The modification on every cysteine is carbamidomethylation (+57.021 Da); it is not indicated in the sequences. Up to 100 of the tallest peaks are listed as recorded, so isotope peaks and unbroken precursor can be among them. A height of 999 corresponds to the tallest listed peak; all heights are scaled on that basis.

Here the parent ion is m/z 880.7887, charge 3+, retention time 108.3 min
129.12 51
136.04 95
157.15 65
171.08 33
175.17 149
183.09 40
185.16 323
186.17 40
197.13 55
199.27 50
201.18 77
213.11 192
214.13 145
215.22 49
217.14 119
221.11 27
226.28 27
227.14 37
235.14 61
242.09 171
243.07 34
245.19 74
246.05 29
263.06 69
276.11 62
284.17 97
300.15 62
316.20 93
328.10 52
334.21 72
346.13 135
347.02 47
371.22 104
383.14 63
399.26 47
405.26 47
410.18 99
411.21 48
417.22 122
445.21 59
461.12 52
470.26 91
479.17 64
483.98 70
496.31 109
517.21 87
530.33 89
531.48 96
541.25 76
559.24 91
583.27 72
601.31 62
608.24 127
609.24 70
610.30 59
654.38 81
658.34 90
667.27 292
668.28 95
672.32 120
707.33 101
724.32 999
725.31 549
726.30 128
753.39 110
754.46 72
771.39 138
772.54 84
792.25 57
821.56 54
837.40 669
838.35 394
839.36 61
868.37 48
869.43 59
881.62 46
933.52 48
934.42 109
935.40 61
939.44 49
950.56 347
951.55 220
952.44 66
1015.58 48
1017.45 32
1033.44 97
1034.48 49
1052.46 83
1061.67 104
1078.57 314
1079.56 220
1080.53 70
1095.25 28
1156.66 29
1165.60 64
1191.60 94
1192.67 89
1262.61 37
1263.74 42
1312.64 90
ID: LVASETAVYVTDEAIQILGGNGYTR
Certainty: 0.99
Modifications: none; Theoretical neutral mass: 2639.3443 Da; Precursor mass error: +0.0 ppm; Bond coverage: 18 of 24; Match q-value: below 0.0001; From protein: Acyl-CoA dehydrogenase (MSMEG_0531, A0QPV4); Residues: 341-365; Measured neutral mass: 2639.344 Da
Matched peaks:
y1	175.17
y2	276.11
y4	496.31
y6	667.27
y6++	334.21
y7	724.32
y8	837.40
y9	950.56
y10	1078.57
y11	1191.60
y12	1262.61
b2	213.11
b3	284.17
b4	371.22
b6	601.31
b7	672.32
b8	771.39
b9	934.42
b10	1033.44
y1-H2O	157.15
y4-NH3	479.17
y7-NH3	707.33
b6-H2O	583.27
b7-H2O	654.38
b8-H2O	753.39
b10-H2O	1015.58
a2	185.16
Imm-Y	136.04
y6 13C	668.28
b8 13C	772.54
y8 13C	838.35
y9 13C	951.55
b10 13C	1034.48
y10 13C	1079.56

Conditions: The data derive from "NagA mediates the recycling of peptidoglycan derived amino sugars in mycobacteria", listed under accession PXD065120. The sample analysed here came from Mycolicibacterium smegmatis. Sample details: material: whole cells; medium: Middlebrook 7H9; time: mid-exponential phase (OD600 0.8); genotype: nagA deletion mutant. Protein cleavage by trypsin. Source instrument: Orbitrap Fusion. Fragment m/z values are accurate only to about 0.5.